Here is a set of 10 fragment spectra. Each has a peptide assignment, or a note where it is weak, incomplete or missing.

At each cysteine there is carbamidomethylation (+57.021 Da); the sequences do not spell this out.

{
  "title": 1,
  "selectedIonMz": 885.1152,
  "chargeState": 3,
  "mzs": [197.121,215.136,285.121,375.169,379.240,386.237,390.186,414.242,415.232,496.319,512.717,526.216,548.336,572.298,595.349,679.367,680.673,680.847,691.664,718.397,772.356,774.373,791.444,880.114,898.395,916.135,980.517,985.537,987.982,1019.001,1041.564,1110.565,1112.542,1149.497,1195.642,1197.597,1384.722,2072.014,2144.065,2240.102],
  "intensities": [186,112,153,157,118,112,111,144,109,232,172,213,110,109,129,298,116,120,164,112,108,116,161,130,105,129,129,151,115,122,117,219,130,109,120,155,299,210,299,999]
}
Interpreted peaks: y6 791.444, y9 +MST 1110.565, y10 +S 1197.597, y17 2+ 987.982, y18 +P 2072.014, y20 +PA 2240.102, b2 +LT 215.136, b4 +AQ 414.242, b7 +PAP 679.367, a4 386.237
Match: LTAQPAPSPEDLTLSMSTIMWLTK + a sodium ion in place of a proton (+21.982 Da) (site open) [low]

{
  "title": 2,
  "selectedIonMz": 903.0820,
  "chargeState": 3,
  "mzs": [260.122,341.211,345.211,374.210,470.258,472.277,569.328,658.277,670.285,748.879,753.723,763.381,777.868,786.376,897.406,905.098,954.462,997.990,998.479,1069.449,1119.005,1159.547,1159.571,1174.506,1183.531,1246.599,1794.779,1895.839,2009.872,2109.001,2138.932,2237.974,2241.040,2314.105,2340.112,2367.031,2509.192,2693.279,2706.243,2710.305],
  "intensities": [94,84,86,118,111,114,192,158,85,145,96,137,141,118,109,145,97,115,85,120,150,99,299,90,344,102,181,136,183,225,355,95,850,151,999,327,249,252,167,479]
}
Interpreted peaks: y5 658.277, y15 2+ 897.406, y17 +DT 2009.872, y18 2+ +Q 1069.449, y19 2+ +V 1119.005, y20 2+ +E 1183.531, b5 470.258, b6 +V 569.328, y20-H2O 2+ 1174.506, prec 2706.243
Match: GIAVEVQDTPNACATFNFLCHEGR isolated at M+1 [medium]

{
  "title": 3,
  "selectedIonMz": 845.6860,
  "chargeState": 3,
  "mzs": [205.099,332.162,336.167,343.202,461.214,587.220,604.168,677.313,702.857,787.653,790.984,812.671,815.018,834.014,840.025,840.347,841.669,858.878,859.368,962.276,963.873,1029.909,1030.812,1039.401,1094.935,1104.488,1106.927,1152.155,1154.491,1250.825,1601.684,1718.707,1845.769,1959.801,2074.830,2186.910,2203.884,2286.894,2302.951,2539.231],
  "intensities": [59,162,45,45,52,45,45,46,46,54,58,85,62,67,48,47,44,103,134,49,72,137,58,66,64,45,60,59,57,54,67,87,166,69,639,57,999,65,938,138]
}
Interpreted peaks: y13 1601.684, y14 2+ +D 858.878, y15 +E 1845.769, y16 +N 1959.801, y17 +D 2074.830, y18 +E 2203.884, y19 +V 2302.951, b3 +TMV 332.162, b4 +E 461.214, y11-H2O 2+ 677.313, a2 205.099
Match: TMVEDNEDDDEDGEELLHHHR [low]

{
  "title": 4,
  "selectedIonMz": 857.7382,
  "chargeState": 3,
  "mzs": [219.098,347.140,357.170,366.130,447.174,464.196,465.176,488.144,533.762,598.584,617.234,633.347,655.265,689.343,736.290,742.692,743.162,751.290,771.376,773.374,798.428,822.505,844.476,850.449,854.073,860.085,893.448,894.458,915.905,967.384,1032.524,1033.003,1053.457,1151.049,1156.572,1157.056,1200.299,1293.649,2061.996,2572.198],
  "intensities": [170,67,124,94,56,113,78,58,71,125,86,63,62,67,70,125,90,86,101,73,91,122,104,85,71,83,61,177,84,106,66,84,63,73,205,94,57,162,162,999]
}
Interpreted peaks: y8 798.428, y10 2+ +HM 533.762, y12 +VQ 1293.649, y19 2061.996, y21 2+ +SY 1156.572, y21 3+ 771.376, b4 347.140, b17 2+ 915.905, b6-H2O 655.265
Match: AGMSYYNSPGLHVQHMGASHGITR [fairly high]

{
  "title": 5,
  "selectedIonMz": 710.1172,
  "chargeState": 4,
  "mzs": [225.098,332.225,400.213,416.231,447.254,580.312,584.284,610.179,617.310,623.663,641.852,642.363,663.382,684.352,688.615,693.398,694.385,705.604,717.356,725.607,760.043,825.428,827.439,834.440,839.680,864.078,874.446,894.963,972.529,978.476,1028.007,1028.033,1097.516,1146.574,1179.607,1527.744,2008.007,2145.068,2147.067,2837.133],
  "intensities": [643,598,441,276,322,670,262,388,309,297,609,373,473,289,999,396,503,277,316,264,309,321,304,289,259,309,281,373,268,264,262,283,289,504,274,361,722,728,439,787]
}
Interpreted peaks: y3 +GKK 332.225, y4 +N[Deamidated] 447.254, y9 972.529, y12 2+ +GPR 641.852, y19 2008.007, y20 +H 2145.068, b2 +SH 225.098, b5 +IEI 580.312, b6 +I 693.398, b21 2+ 1146.574, prec-H2O 4+ 705.604
Match: SHIEIIHGYATFADGPRPTVEVN[Deamidated]GKK [fairly high]

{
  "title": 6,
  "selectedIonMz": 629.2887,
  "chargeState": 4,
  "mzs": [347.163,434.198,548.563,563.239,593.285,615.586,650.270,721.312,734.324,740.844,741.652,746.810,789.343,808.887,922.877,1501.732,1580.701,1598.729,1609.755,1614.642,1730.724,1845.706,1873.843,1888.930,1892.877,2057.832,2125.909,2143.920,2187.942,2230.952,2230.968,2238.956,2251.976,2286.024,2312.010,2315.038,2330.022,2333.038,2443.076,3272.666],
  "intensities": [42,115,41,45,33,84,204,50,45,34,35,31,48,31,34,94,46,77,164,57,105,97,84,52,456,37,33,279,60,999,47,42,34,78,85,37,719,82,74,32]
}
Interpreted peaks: y3 +GDR 347.163, y4 +S 434.198, y5 +E 563.239, y6 +S 650.270, y7 +A 721.312, y17 2+ 922.877, y17 3+ 615.586, y20 +SVI 2143.920, y21 +S 2230.952, y22 +V 2330.022, y23 +L 2443.076, b15 1609.755, y20-H2O 2125.909, y22-H2O 2312.010
Match: ALVSSVIDSFHITSNPSASESGDR with a calcium ion in place of two protons (+37.947 Da); the site is not settled [low]

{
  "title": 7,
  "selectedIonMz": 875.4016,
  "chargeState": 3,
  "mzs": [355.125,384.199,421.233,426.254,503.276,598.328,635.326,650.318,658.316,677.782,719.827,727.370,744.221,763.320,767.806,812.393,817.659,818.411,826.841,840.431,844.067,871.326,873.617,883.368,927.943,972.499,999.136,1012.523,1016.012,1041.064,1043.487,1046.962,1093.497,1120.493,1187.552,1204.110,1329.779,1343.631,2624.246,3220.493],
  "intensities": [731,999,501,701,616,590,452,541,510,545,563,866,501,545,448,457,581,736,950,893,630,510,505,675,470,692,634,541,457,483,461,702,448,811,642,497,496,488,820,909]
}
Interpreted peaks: y5 598.328, y6 +E 727.370, y10 1187.552, y11 2+ +Q 658.316, y18 2+ 1046.962, y19 2+ +F 1120.493, b3 +VFH 384.199, b14 2+ 826.841, b13-NH3 2+ 767.806, b15-H2O 2+ 883.368
Match: VFHFGEYQGDQQDTMLESLNHK isolated at M+1 [fairly high]

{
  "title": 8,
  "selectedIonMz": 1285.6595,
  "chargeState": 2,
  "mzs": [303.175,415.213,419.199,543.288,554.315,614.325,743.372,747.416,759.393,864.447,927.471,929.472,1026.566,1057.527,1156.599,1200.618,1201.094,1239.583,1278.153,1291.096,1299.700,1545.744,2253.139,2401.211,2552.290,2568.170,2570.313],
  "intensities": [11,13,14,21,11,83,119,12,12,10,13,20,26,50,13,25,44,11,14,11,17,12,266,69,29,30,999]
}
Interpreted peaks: y2 +QR 303.175, y5 +PVD 614.325, y6 +E 743.372, y8 +SV 929.472, y9 +Q 1057.527, y10 +V 1156.599, y21 2253.139, b5 543.288, b10 1026.566, b12 +SS 1200.618, b13 +V 1299.700, prec 2570.313
Match: AVFPQN[Deamidated]GLVVSSVDVQSVEPVDQR [medium]

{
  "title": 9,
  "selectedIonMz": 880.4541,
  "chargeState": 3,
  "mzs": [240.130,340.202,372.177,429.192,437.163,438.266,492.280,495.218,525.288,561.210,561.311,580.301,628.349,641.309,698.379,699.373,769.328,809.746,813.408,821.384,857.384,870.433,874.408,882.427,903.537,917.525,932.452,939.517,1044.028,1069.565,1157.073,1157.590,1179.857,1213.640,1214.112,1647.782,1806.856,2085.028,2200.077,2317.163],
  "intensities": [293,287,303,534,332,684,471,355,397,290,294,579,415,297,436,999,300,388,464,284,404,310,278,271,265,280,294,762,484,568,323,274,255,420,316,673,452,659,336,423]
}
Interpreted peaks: y6 698.379, y9 +AVA 939.517, y17 2+ 813.408, y22 2200.077, y23 2+ +L 1157.073, y24 2+ +L 1213.640
Match: NVLLDPQLVPGGGASEMAVAHALTEK plus a sodium ion in place of a proton (+21.982 Da), site not determined [low]

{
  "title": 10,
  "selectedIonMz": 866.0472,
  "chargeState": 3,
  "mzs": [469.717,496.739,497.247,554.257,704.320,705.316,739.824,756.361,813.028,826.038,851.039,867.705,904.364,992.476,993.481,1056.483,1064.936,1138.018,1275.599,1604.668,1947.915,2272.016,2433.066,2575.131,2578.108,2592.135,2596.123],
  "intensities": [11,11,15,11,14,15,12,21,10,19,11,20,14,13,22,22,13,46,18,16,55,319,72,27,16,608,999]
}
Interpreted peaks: y22 2433.066, b9 1056.483, prec 2596.123
Match: YQTTFSDNVCTLQLNSLDSSDMG [low]

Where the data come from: Taxon: Mus musculus. Sperm lysed in 8 M urea with protease inhibitors, sonicated, BCA-quantified, trypsin-digested, TMT-labelled; UPLC coupled to timsTOF Pro; MaxQuant search against UniProt mouse. Proteolytic enzyme: trypsin. These spectra were measured on timsTOF Pro. Fragment peaks have been charge-reduced to 1+ wherever their charge could be determined.